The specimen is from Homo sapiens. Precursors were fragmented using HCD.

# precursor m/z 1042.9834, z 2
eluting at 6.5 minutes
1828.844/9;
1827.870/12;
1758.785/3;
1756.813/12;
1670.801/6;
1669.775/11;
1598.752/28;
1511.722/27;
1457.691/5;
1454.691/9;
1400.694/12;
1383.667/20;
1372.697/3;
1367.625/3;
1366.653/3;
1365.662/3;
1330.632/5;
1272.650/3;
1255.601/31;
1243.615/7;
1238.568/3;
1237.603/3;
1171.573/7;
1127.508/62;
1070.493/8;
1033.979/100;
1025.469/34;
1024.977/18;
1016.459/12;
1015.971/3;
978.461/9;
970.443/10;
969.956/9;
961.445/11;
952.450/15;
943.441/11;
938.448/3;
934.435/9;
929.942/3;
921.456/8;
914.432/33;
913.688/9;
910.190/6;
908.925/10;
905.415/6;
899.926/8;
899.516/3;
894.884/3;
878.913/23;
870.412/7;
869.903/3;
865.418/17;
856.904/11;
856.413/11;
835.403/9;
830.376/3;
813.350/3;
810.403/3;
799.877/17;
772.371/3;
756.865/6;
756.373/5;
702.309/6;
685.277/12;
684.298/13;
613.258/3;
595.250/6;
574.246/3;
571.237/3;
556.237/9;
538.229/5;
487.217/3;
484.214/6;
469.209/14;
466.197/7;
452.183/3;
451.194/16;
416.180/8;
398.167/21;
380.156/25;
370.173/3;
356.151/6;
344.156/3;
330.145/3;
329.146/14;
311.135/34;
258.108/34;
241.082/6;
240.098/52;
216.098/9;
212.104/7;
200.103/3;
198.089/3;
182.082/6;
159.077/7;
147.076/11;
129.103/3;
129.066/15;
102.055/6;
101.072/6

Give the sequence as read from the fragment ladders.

Precursor record: m/z 1042.9834 | charge 2+ | neutral mass 2083.952 Da.

The y series is read from the C-terminus and starts from water plus a proton (19.018):
y1 182.082: +163.064 = Y
y3 356.151: +174.069 = a mass that would fit S + S
y5 571.237: +215.086 = tentatively N + T, or Q + S, order unknown
y ion 685.277: +114.040 = a mass that would fit N, or G + G
y ion 813.350: +128.073 = Q
y ion 1070.493: +257.143 = tentatively E + K, or R + T, order unknown
y ion 1127.508: +57.015 = G
y ion 1255.601: +128.093 = K
y ion 1383.667: +128.066 = Q
y ion 1454.691: +71.024 = A
y ion 1511.722: +57.031 = G
y ion 1598.752: +87.030 = S
y ion 1669.775: +71.023 = A
y ion 1756.813: +87.038 = S
y ion 1827.870: +71.057 = A
Subtracting the last y ion from MH+: 257.09 = tentatively C(+57.02) + P, or E + Q, order unknown

In the b series, reading runs from the N-terminus and begins at a proton (1.007):
b2 258.108: +257.101 = tentatively A + W, or C(+57.02) + P, or E + Q, order unknown
b3 329.146: +71.038 = A
b4 416.180: +87.034 = S
b5 487.217: +71.037 = A
b6 574.246: +87.029 = S
b ion 702.309: +128.063 = tentatively Q, or A + G, order unknown
b ion 830.376: +128.067 = Q
b ion 1272.650: +442.274 = a stretch of undetermined residues
b ion 1400.694: +128.044 = Q

So far the sequence reads [257.101]ASASGAQKG[257.143]Q[114.040][215.086][174.069]Y, with masses in place of the unread parts.

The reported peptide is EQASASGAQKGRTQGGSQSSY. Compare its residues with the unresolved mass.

Gap 257.101 -> EQ (257.101)
Gap 257.143 -> RT (257.149)
Gap 114.040 -> GG (114.043)
Gap 215.086 -> SQ (215.091)
Gap 174.069 -> SS (174.064)
Peptide mass: 2083.952 Da (calculated).

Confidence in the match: 99%
Assigned peaks:
Q immonium 101.072
a1 102.055
internal-GA 129.066
internal-AS 159.077
y1 182.082
internal-SQ-H2O 198.089
internal-QA 200.103
internal-SQ 216.098
b2-H2O 240.098
b2-NH3 241.082
b2 258.108
b3-H2O 311.135
b3 329.146
internal-SGAQ 344.156
y3 356.151
b4-H2O 398.167
b4 416.180
y4-H2O 466.197
b5-H2O 469.209
b5 487.217
b6-H2O 556.237
y5 571.237
b6 574.246
b7-H2O 613.258
b8-H2O 684.298
y7 685.277
b8 702.309
y15++ 756.373
y16++ 799.877
y8 813.350
b9 830.376
y17++ 835.403
b18-H2O++ 856.413
b18-NH3++ 856.904
b18++ 865.418
y18-H2O++ 869.903
y18-NH3++ 870.412
y18++ 878.913
b19-H2O++ 899.926
y19-H2O++ 905.415
b19++ 908.925
y19++ 914.432
b20-H2O++ 943.441
b20++ 952.450
y20-NH3++ 969.956
y20++ 978.461
precursor-H2O++ 1033.979
y10 1070.493
y11 1127.508
b12 1171.573
y12-H2O 1237.603
y12-NH3 1238.568
y12 1255.601
b13 1272.650
y13-H2O 1365.662
y13-NH3 1366.653
a14 1372.697
y13 1383.667
b14 1400.694
y14 1454.691
b15 1457.691
y15 1511.722
y16 1598.752
y17 1669.775
y18 1756.813
y19 1827.870